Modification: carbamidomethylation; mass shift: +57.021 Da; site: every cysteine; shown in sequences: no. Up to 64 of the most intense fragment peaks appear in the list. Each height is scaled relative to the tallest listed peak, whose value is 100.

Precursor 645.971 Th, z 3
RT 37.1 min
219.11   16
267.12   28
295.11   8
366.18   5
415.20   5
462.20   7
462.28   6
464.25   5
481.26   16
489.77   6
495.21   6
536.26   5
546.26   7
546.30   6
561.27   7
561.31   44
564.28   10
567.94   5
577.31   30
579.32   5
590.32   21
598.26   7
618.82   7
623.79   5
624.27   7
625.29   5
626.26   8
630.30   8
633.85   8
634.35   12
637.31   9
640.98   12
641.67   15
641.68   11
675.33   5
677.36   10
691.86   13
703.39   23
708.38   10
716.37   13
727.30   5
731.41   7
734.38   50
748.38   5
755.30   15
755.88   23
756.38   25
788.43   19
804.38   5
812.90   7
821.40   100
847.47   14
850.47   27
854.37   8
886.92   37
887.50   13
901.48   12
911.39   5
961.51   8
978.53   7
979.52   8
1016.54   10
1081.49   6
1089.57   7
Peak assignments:
267.12  a2+
295.11  b2+
366.18  int(DIH)
415.20  int(PAVM(+15.99))
464.25  y4+
561.31  y5+
577.31  y11++
633.85  y12++
634.35  y12++ M+1
731.41  y7+
755.88  y14++
756.38  y14++ M+1
788.43  y8+
812.90  y15-NH3++
821.40  y15++
886.92  y16++
887.50  y9+
1016.54  y10+
Peptide: YMMEDIHEVGGIPAVM(+15.99)K, secure, 99%
Molecular formula: C84H134N20O26S3; Theoretical neutral mass: 1934.8940 Da; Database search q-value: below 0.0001; From protein: Dihydroxy-acid dehydratase (ilvD, A0AAC9D341); Location: 313-329; Order taken from the database: E4-D5, G11-I12, A14-K17

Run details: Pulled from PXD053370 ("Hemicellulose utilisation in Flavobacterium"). Sample from Flavobacterium sp. F52. Recorded for this sample: material: whole cells; medium: minimal A medium with glucose. Peptides were produced with trypsin as the protease. Instrument = Orbitrap Fusion.